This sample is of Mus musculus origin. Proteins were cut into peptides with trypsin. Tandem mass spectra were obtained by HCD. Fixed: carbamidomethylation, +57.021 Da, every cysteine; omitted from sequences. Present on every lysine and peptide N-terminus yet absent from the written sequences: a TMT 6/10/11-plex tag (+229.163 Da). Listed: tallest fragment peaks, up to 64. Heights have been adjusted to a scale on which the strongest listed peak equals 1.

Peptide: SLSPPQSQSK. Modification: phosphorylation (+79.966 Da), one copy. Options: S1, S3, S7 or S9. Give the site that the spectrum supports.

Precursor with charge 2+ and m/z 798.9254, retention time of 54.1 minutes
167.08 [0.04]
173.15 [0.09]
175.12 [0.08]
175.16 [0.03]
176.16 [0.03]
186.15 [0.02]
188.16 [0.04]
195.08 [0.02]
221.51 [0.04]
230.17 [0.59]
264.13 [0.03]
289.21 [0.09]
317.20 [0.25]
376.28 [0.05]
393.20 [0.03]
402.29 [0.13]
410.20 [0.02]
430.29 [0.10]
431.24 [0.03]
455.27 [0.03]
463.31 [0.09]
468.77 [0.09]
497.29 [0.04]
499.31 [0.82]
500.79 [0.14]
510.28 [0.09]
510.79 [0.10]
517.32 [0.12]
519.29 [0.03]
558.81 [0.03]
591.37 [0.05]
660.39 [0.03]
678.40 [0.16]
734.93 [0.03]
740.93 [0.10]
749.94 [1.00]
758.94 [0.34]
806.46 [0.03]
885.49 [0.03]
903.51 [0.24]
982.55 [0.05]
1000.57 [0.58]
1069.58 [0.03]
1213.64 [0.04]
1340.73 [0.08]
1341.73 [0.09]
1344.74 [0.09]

The site is S3, and the peptide is written SLS(+79.97)PPQSQSK. A modification at S3 accounts for b1 at 317.20 and b2 at 430.29, whereas one at S1 does not. y4 at 678.40, y6 at 903.51 and y7 at 1000.57 will fit S3 but will not fit S7. The modification must be on S3, not on S9, to fit y4 at 678.40, y6 at 903.51 and y7 at 1000.57.

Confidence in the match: confident
Identified fragments: 376.28 y1 +K; 463.31 y2 +S; 591.37 y3 +Q; 678.40 y4 +S; 806.46 y5 +Q; 903.51 y6 +P; 1000.57 y7 +P; 500.79 y7 2+; 317.20 b1 +S; 430.29 b2 +L; 660.39 y4-H2O; 982.55 y7-H2O; 1069.58 y8-H3PO4; 499.31 b3-H3PO4; 289.21 a1; 402.29 a2; 749.94 p-H3PO4 2+; 410.20 internal-PPQS; 230.17 tag ion